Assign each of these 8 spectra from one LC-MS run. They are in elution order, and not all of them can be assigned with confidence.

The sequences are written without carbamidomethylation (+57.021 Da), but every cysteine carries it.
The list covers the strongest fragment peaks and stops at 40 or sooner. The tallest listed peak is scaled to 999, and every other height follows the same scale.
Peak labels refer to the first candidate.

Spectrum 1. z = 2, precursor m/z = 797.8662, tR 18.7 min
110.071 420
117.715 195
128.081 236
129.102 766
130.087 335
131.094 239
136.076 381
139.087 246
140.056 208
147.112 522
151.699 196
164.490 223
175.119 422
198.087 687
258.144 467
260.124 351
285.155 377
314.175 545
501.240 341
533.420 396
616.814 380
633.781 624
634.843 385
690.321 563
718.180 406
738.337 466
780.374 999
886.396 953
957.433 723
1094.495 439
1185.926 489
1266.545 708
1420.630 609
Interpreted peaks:
147.112 y(1)+ +K
886.396 y(8)+
957.433 y(9)+ +A
1094.495 y(10)+ +H
1266.545 y(12)+ +GD
633.781 y(12)++
690.321 y(13)++ +L
501.240 b(6)+
780.374 b(9)+ +HAA
129.102 y(1)-H2O+
130.087 y(1)-NH3+
258.144 y(2)-H2O+
198.087 b(3)-H2O+
110.071 imm H
136.076 imm Y
Candidate: GSALGDHAASMTYGEK [0.90]
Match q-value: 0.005
Protein's organism: Anaerostipes caccae
Order taken from the database: G1-A3, G5-D6, S10-E15

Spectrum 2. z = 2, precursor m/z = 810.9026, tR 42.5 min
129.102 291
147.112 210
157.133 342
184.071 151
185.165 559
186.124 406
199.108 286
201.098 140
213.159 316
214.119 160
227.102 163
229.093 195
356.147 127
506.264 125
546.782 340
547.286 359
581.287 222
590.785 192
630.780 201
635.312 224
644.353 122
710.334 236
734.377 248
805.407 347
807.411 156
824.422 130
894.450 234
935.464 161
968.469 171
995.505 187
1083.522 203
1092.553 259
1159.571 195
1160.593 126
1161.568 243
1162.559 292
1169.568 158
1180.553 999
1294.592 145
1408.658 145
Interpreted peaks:
147.112 y(1)+ +K
506.264 y(4)+ +DML
635.312 y(5)+ +E
734.377 y(6)+ +V
805.407 y(7)+ +A
968.469 y(8)+ +Y
1083.522 y(9)+ +D
1180.553 y(10)+ +P
590.785 y(10)++
1294.592 y(11)+ +N
1408.658 y(12)+ +N
213.159 b(2)+ +IV
129.102 y(1)-H2O+
1162.559 y(10)-H2O+
185.165 a(2)+
186.124 internal VN-CO
201.098 internal NN-CO
214.119 internal VN
229.093 internal NN
Candidate: IVNNPDYAVEDMLK [0.99]
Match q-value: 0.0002
Protein's organism: Anaerostipes caccae
Order taken from the database: I1-V2, D11-L13

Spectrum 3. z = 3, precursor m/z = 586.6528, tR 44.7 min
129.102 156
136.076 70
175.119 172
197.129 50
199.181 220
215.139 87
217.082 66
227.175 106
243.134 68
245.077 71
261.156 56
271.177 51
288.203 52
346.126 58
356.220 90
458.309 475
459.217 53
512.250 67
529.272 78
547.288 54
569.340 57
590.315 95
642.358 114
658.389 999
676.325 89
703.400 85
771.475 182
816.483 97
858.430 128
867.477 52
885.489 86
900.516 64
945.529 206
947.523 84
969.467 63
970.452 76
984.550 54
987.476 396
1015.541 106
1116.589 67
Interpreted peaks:
175.119 y(1)+ +R
288.203 y(2)+ +L
458.309 y(4)+ +GL
658.389 y(6)+ +AE
771.475 y(7)+ +I
900.516 y(8)+ +E
1015.541 y(9)+ +D
1116.589 y(10)+ +T
529.272 b(5)+
642.358 b(6)+ +L
858.430 b(8)+ +TD
987.476 b(9)+ +E
271.177 y(2)-NH3+
569.340 y(5)-H2O+
512.250 b(5)-NH3+
969.467 b(9)-H2O+
970.452 b(9)-NH3+
197.129 internal LT-H2O
199.181 internal LL-CO
215.139 internal LT
217.082 internal TD
227.175 internal LL
243.134 internal EI
245.077 internal DE
346.126 internal TDE
Candidate: TKGNQLTDEIAEGLLR [0.98]
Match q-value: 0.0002
Protein's organism: Anaerostipes caccae
Order taken from the database: T1-Q5, A11-E12, G13-L14

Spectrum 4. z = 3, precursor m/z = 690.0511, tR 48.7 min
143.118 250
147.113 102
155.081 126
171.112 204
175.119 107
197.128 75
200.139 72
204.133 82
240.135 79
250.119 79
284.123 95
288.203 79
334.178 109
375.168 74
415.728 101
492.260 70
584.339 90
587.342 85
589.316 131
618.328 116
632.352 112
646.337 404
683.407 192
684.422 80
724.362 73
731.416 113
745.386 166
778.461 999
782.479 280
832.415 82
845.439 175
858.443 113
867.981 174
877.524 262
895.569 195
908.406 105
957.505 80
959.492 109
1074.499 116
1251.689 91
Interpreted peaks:
147.113 y(1)+ +K
778.461 y(8)+
877.524 y(9)+ +V
1251.689 y(12)+ +M(+15.99)NI
867.981 y(17)++
171.112 b(2)+ +AV
334.178 b(3)+ +Y
143.118 a(2)+
375.168 internal LM(+15.99)N
Candidate: AVYPSSVLM(+15.99)NIVPAHVAGVK [0.90]
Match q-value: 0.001
Protein's organism: Anaerostipes caccae
Order taken from the database: A1-V2, P4-L8, M9-I11, P13-V19

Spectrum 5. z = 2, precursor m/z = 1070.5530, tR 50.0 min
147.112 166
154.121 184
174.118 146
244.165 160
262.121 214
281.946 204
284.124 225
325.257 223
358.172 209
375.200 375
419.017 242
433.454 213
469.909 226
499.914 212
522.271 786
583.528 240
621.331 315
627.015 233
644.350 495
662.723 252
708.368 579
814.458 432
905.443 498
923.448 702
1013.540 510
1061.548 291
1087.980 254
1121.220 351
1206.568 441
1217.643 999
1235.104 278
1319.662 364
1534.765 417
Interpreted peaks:
147.112 y(1)+ +K
375.200 y(3)+ +NN
522.271 y(4)+ +F
621.331 y(5)+ +V
708.368 y(6)+ +S
1217.643 y(11)+
1534.765 y(14)+ +DTT
923.448 b(9)+
1206.568 b(12)+ +PAD
1319.662 b(13)+ +I
358.172 y(3)-NH3+
905.443 b(9)-H2O+
1061.548 parent-H2O++
262.121 internal FN
284.124 internal PAD
Candidate: YGLGSKDTTPADIISVFNNK [0.90]
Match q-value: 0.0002
Protein's organism: Anaerostipes caccae
Order taken from the database: Y1-K6, D7-T9, P10-D12

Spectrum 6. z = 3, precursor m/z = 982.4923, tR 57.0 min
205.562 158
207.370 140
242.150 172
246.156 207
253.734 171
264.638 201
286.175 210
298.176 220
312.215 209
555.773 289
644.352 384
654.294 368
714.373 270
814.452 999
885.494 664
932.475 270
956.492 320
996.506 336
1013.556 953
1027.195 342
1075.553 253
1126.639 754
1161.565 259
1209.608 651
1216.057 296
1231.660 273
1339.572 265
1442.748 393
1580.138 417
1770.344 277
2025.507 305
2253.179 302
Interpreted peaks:
246.156 y(2)+ +AR
644.352 y(6)+
814.452 y(8)+ +GL
885.494 y(9)+ +A
1013.556 y(10)+ +Q
1126.639 y(11)+ +I
1442.748 y(14)+ +GCV
555.773 b(10)++
1209.608 b(11)+ +V
996.506 y(10)-NH3+
242.150 internal IQ
Candidate: ANVKPEQVDEVYMGCVIQAGLGQNVAR [0.90]
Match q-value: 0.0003
Protein's organism: Anaerostipes caccae
Order taken from the database: A1-E10, Y12-M13, G14-V16, G20-L21, G22-V25, A26-R27

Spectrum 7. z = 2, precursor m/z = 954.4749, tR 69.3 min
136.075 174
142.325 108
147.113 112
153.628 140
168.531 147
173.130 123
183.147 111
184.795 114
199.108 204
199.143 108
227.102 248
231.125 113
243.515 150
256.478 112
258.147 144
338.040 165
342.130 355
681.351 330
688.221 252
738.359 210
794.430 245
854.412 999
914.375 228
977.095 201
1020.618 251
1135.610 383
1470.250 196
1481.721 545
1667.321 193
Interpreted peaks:
147.113 y(1)+ +K
681.351 y(5)+
794.430 y(6)+ +L
1135.610 y(9)+ +DLI
1481.721 y(12)+ +DCA
854.412 y(14)++ +PE
258.147 y(2)-H2O+
173.130 a(2)+
199.108 internal PE-CO
227.102 internal PE
342.130 internal PED
688.221 internal PEDCAD
136.075 imm Y
Candidate: LSPEDCADLILEYIEK [0.90]
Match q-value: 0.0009
Protein's organism: Anaerostipes caccae
Order taken from the database: L1-S2, P3-E4, D5-A7, D8-I10, E12-E15

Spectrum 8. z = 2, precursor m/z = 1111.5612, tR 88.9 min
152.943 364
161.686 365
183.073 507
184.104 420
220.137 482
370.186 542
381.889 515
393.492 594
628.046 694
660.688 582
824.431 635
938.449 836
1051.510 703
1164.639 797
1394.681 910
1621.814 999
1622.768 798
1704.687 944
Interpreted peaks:
938.449 y(8)+
1051.510 y(9)+ +L
1394.681 y(12)+ +DDI
1621.814 y(14)+ +NI
Candidate: LSIGTENIDDILEDLSEAFK [0.60]

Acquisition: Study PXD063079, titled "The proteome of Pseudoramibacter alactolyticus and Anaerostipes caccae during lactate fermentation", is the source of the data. The study covers Anaerostipes caccae and Pseudoramibacter alactolyticus. Sample details: material: cells; time: mid-exponential phase. The sample was digested using trypsin. Fragment spectra were generated by HCD and measured on Q Exactive.